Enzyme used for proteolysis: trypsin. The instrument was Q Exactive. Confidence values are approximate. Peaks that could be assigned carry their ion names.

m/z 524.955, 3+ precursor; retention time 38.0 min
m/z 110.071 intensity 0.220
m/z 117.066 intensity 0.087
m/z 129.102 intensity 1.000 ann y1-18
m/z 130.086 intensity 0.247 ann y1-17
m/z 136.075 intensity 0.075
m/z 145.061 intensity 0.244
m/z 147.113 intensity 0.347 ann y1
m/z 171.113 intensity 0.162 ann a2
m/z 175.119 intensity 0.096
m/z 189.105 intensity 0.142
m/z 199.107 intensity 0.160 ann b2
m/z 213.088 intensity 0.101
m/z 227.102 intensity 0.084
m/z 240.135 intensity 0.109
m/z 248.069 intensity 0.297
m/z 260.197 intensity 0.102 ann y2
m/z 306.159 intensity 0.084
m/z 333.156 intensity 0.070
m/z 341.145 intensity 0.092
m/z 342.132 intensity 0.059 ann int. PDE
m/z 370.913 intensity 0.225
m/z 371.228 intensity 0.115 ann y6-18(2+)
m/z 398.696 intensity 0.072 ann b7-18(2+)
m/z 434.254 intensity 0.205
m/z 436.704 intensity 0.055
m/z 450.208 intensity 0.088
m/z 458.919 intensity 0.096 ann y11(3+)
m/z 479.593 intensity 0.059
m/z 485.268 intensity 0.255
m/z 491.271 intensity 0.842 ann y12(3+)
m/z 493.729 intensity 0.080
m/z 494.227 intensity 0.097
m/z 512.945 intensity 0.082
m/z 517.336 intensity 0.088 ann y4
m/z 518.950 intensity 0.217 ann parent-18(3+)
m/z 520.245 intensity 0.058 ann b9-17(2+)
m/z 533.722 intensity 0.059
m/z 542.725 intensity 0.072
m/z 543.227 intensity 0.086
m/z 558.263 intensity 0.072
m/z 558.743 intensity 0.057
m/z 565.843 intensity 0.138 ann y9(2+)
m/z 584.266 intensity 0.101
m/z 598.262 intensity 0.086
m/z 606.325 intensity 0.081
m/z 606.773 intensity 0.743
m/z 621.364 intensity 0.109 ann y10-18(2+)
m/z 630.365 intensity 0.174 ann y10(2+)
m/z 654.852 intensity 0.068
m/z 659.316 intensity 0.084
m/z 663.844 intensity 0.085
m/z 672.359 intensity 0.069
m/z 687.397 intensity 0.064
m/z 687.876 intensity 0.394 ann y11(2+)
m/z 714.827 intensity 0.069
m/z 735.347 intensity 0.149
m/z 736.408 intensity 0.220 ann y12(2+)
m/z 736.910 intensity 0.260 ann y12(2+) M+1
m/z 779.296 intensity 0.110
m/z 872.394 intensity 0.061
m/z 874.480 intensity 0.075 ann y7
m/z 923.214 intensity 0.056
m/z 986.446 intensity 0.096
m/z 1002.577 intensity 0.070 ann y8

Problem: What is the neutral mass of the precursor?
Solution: 1571.843 Da, found by subtracting 1.00728 from the m/z and multiplying the difference by 3.

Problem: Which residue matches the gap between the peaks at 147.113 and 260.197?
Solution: That is a gap of 113.084, so it matches leucine or isoleucine (L/I) (residue mass 113.084).

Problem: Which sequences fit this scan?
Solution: TPDEKKDEIEKIK
Estimated probability: 99%